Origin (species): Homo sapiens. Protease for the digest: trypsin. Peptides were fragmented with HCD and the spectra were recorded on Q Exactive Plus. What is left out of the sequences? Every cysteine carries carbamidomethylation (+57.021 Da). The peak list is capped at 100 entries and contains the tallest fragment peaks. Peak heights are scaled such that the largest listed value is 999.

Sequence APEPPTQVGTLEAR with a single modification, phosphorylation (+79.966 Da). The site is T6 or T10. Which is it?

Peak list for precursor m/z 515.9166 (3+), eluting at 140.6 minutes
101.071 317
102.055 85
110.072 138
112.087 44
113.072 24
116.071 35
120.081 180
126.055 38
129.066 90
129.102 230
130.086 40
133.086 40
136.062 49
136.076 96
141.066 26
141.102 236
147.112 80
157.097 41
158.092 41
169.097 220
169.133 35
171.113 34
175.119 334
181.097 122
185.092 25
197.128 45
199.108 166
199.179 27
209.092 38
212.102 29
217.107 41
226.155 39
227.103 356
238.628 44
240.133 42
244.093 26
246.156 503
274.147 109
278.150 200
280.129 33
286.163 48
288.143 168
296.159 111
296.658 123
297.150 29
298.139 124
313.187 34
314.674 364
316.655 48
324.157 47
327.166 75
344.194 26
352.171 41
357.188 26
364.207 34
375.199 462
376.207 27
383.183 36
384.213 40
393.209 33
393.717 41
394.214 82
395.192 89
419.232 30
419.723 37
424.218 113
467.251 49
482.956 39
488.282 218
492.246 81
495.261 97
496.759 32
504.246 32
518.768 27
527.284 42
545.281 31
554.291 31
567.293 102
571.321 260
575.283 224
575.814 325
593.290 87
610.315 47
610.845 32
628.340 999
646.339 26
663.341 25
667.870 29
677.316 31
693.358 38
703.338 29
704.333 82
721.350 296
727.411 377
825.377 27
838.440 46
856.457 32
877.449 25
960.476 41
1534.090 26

Answer: T10 (APEPPTQVGT(ph)LEAR). For b6 at 593.290, b7 at 721.350 and b9 at 877.449, T10 gives a match and placement on T6 gives none.

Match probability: 99%
Annotated peaks: 175.119 [y1], 246.156 [y2], 375.199 [y3], 488.282 [y4], 169.097 [b2], 298.139 [b3], 395.192 [b4], 492.246 [b5], 593.290 [b6], 721.350 [b7], 877.449 [b9], 158.092 [y1-NH3], 357.188 [y3-H2O], 571.321 [y5-H3PO4], 286.163 [y5-H3PO4++], 628.340 [y6-H3PO4], 314.674 [y6-H3PO4++], 727.411 [y7-H3PO4], 364.207 [y7-H3PO4++], 527.284 [y10-H3PO4++], 575.814 [y11-H3PO4++], 280.129 [b3-H2O], 575.283 [b6-H2O], 703.338 [b7-H2O], 960.476 [b10-H3PO4], 141.102 [a2], 693.358 [a7], 129.102 [int. VG-CO], 157.097 [int. VG], 171.113 [int. PT-CO], 181.097 [int. PT-H2O], 199.108 [int. PT], 209.092 [int. PE-H2O], 227.103 [int. PE], 278.150 [int. PPT-H2O], 296.159 [int. PPT], 324.157 [int. PEP], 327.166 [int. PTQ], 424.218 [int. PPTQ], 101.071 [imm Q], 102.055 [imm E], 112.087 [imm R-NH3]